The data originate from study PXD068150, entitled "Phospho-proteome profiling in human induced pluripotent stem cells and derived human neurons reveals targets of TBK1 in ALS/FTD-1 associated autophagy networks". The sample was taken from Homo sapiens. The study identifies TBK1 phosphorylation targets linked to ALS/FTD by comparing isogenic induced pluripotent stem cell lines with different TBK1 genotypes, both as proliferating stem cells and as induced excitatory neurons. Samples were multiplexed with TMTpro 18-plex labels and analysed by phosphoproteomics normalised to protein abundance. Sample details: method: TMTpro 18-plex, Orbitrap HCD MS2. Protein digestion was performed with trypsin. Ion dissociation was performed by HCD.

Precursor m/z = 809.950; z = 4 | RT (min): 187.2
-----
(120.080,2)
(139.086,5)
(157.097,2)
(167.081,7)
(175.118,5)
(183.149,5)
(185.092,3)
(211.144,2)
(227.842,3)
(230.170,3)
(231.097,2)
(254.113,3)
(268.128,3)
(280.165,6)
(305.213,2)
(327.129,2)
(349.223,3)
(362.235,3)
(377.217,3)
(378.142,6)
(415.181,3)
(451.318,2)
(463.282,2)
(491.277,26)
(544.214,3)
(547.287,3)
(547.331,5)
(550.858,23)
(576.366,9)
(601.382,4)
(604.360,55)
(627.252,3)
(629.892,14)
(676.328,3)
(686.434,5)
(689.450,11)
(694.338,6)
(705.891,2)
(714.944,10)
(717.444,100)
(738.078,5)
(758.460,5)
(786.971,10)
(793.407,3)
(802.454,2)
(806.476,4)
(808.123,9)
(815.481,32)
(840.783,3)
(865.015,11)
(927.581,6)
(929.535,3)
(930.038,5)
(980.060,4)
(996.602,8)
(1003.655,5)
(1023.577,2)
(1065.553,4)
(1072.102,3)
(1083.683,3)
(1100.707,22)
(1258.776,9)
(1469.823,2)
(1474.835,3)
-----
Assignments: y1 (175.118), y6 (1003.655), y7 (1100.707), y7²⁺ (550.858), y8²⁺ (601.382), y9 (1258.776), y9²⁺ (629.892), y10²⁺ (686.434), y11²⁺ (714.944), y12²⁺ (758.460), y13²⁺ (786.971), y14²⁺ (815.481), y15²⁺ (865.015), y16²⁺ (929.535), y17²⁺ (980.060), y18²⁺ (1023.577), y19²⁺ (1072.102), y22³⁺ (840.783), b1 (362.235), b2 (491.277), b3 (604.360), b4 (717.444), b6 (927.581), y7-NH3 (1083.683), y14-H2O²⁺ (806.476), b7-H3PO4 (996.602), a2 (463.282), a3 (576.366), a4 (689.450), internal VG (157.097), internal PS-H2O (167.081), internal IP-CO (183.149), internal PS (185.092), internal IP (211.144), internal TE (231.097), internal PIS[Phospho] (378.142), internal PSTE (415.181), cleaved tag (305.213), y16²⁺ 13C (930.038)
Best match: [TMTpro]-GELIPIS[Phospho]PSTEVGGSGIGTPPSVLK[TMTpro]R (confidence 0.99)
Elemental formula: C128[13C]14H241N32[15N]4O46P; Matched intensity: 83%; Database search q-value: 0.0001; Precursor neutral mass: 3235.771 Da